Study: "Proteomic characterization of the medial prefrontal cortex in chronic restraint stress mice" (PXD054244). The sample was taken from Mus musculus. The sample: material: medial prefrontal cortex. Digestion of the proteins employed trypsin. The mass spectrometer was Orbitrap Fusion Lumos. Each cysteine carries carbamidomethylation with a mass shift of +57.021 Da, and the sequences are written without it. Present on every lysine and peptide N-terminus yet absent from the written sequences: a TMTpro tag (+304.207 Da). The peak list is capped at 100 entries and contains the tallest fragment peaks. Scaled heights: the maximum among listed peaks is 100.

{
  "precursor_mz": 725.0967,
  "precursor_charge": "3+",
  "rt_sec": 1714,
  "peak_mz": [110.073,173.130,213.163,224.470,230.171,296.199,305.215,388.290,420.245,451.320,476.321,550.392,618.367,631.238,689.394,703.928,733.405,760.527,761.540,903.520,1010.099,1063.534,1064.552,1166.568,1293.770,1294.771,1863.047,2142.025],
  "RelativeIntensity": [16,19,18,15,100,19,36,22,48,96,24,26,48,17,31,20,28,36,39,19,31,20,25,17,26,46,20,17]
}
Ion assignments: y1 = 451.320; b1 = 420.245; b3 = 618.367; b4 = 733.405; b7 = 1063.534; intact tag = 305.215
Peptide: DVVDESNINKK (firm, 99%)
PTMs: only the fixed ones | Calculated monoisotopic mass: 2172.2572 Da | Mass error: +5.1 ppm | Bonds covered: 5 of 10 | Source protein: Neurofibromin (Nf1, Q04690) | Location: 287-297 | Species: Mus musculus | Order not fixed by the main ion series: E5-N7, I8-K10